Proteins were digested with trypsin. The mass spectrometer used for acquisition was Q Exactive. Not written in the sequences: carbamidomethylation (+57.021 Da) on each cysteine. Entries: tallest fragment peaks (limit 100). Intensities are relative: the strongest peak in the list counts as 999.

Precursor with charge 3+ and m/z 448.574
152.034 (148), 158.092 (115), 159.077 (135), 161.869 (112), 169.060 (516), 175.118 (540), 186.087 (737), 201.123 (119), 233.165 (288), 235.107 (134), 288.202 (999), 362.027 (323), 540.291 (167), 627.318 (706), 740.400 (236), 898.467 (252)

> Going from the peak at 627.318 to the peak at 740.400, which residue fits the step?
Peak-to-peak difference 113.082; matches leucine or isoleucine (L/I), residue mass 113.084.

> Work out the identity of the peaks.
175.118 y1+ +R, 288.202 y2+ +L, 540.291 y4+ +HD, 627.318 y5+ +S, 740.400 y6+ +I, 898.467 y8+ +SA, 186.087 b2+ +GQ, 169.060 b2-NH3+, 158.092 a2+, 159.077 int(SA), 201.123 int(IS), 235.107 int(FS)

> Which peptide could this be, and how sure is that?
GQLFSAISHDLR
Estimated probability: 99%

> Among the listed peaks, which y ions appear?
y1, y2, y4, y5, y6 and y8.